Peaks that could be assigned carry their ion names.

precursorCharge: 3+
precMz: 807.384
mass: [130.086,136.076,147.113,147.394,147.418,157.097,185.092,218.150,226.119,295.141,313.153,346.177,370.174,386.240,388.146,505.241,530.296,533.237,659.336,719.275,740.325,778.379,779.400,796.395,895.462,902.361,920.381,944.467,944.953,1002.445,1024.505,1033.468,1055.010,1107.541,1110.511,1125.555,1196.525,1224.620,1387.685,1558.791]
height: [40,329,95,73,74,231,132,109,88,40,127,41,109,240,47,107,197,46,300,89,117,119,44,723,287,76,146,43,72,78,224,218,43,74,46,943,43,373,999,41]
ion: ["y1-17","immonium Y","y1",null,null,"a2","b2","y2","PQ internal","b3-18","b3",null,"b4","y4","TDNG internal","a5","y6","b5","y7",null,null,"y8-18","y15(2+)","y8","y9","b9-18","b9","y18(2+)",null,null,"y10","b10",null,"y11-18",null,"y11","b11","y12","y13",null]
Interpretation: SPQGYTDNGIYVTEVHEGSPAAK
Probability: 0.99
Molecular formula: C105H158N28O38
Calculated monoisotopic mass: 2419.1292 Da
Bond coverage: 17 of 22
Organism: Spodoptera frugiperda
Observed mass: 2419.130 Da
Residues the ladder does not order: S1-P2, T6-N8, G18-S19, P20-A21

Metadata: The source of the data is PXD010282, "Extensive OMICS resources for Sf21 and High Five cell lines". Organisms in this study: Spodoptera frugiperda and Trichoplusia ni. Sample conditions: strain: High Five; material: cells; extract: tryptic peptides, high pH reversed-phase prefractionated; method: MaxQuant Andromeda peak list, HCD FTMS. Proteins were digested with trypsin. Multiply charged fragments may be listed at their singly charged m/z, since the data were charge-deconvoluted.